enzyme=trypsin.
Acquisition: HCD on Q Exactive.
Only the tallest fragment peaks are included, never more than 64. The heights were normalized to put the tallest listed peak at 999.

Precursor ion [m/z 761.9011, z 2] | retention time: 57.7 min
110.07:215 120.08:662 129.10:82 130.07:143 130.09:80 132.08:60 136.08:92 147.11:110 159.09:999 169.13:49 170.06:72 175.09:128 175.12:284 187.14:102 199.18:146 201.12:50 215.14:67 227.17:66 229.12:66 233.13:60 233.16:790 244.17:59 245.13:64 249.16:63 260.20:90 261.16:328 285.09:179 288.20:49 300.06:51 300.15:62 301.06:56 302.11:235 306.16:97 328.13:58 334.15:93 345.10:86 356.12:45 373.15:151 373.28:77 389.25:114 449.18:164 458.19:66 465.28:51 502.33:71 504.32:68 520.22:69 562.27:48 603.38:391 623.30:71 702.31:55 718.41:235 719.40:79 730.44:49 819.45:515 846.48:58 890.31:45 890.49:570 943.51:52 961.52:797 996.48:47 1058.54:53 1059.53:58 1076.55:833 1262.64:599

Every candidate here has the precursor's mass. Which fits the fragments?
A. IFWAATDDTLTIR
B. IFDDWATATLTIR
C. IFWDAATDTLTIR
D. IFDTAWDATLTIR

Which one? C, IFWDAATDTLTIR. b and y ions matched: 9 for A, 7 for B, 13 for C and 7 for D.

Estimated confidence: firm
Peaks accounted for: [(120.08, "imm. F"), (159.09, "imm. W"), (175.12, "y1"), (187.14, "internal TL-CO"), (215.14, "internal TL"), (233.16, "a2"), (261.16, "b2"), (288.20, "y2"), (302.11, "internal WD"), (306.16, "internal FW-CO"), (334.15, "internal FW"), (373.15, "internal WDA"), (389.25, "y3"), (449.18, "internal FWD"), (502.33, "y4"), (520.22, "internal FWDA"), (562.27, "b4"), (603.38, "y5"), (623.30, "y11-NH3²⁺"), (718.41, "y6"), (819.45, "y7"), (890.49, "y8"), (961.52, "y9"), (1058.54, "y10-H2O"), (1059.53, "y10-NH3"), (1076.55, "y10"), (1262.64, "y11")]